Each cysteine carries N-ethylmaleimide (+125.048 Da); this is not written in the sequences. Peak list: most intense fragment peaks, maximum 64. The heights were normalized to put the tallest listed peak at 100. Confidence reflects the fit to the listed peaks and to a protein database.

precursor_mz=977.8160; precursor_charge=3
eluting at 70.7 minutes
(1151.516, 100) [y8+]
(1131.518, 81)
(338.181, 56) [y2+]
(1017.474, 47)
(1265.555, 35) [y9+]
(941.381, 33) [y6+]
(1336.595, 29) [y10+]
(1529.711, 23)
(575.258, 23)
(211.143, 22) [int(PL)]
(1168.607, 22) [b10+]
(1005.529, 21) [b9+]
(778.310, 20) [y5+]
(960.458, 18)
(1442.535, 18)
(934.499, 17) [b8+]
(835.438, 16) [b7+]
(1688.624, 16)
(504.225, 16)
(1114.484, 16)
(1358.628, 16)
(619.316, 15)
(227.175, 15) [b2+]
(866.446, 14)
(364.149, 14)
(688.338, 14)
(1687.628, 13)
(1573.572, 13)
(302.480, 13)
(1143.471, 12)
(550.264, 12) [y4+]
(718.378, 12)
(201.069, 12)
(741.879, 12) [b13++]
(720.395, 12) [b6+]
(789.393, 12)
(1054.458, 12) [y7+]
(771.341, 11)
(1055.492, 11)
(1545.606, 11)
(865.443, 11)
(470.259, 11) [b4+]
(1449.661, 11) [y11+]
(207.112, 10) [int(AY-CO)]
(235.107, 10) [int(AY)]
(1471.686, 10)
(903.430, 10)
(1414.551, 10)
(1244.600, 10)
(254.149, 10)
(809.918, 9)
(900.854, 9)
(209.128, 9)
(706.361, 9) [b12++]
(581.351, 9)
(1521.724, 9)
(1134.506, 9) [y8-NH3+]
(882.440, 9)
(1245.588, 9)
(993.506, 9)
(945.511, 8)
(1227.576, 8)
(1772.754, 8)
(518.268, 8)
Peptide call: IIENLHDVAYKN[+0.9840]ALANPLYCPDYR
Posterior probability: 75%
Also possible: none of these 25%
Precursor neutral mass: 2930.426 Da

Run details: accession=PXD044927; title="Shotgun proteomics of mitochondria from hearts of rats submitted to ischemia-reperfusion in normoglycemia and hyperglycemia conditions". Sample from Rattus norvegicus. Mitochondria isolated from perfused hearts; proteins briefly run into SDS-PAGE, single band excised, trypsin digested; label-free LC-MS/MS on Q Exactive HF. Experimental condition: material: cardiac mitochondria; treatment: ex vivo ischemia-reperfusion; medium: hyperglycemic Krebs-Henseleit buffer. Enzymatic digestion was performed using trypsin. Recorded on Q Exactive HF.